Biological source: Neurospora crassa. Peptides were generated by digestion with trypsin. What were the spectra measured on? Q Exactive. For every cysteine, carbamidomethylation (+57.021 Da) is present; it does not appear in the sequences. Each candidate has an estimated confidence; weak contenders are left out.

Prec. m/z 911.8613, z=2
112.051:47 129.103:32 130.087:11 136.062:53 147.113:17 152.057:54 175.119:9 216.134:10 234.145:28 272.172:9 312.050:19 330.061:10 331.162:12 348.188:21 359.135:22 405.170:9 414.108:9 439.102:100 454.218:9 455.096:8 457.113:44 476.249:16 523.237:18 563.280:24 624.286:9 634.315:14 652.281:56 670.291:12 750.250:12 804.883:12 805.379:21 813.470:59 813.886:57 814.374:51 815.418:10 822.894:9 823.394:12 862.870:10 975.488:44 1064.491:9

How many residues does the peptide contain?
Number of residues: 16.

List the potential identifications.
S(ph)RNNS(ph)EPPFASGANSK
Posterior probability: 99%
Competing matches: none

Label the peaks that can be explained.
129.103 y1-H2O+
130.087 y1-NH3+
147.113 y1+
216.134 y2-H2O+
234.145 y2+
331.162 y3-NH3+
348.188 y3+
454.218 b4-H3PO4+
476.249 y5+
563.280 y6+
634.315 y7+
750.250 b6-H3PO4+
862.870 prec-H3PO4++
975.488 y10+

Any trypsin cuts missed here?
Cleavage did not occur after R2; the total is 1.

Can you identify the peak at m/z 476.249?
m/z 476.249: y5+, the last 5 residues (GANSK), charge 1+.